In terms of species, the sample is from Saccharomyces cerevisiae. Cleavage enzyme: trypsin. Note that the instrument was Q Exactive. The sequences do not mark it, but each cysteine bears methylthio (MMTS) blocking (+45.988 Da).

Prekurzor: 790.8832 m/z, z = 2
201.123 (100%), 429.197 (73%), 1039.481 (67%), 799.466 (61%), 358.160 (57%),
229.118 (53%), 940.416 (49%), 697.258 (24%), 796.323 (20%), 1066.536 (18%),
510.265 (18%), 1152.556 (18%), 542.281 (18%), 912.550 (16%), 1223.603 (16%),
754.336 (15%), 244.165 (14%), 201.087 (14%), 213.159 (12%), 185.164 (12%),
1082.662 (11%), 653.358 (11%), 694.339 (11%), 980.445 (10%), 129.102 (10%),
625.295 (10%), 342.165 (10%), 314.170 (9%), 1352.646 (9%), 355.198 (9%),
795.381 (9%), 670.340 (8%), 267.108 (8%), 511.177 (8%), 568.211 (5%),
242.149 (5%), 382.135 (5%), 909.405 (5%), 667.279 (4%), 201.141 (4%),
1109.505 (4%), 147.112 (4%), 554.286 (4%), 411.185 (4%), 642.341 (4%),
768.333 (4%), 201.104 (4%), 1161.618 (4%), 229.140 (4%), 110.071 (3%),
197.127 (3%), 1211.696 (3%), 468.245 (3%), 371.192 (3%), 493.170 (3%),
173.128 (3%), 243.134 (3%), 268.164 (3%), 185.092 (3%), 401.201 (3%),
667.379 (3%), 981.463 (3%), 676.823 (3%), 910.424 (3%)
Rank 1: DIEAIVWEDHEPK (99%)
PTMs: none | Bonds covered: 10 of 12 | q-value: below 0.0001 | Protein match: Arginine permease CAN1 (CAN1, P04817) | Species: Saccharomyces cerevisiae | Precursor neutral mass: 1579.752 Da
Interpreted peaks: 147.11: y1 +K; 244.17: y2 +P; 510.27: y4 +HE; 625.30: y5 +D; 754.34: y6 +E; 940.42: y7 +W; 1039.48: y8 +V; 1152.56: y9 +I; 1223.60: y10 +A; 1352.65: y11 +E; 676.82: y11 2+; 229.12: b2 +DI; 358.16: b3 +E; 429.20: b4 +A; 542.28: b5 +I; 129.10: y1-H2O; 355.20: y3-H2O; 411.19: b4-H2O; 201.12: a2; 401.20: a4; 185.16: int IV-CO; 201.09: int EA; 213.16: int IV; 243.13: int IE; 267.11: int HE; 314.17: int IEA; 382.14: int EDH; 511.18: int EDHE; 568.21: int WEDH; 110.07: immonium H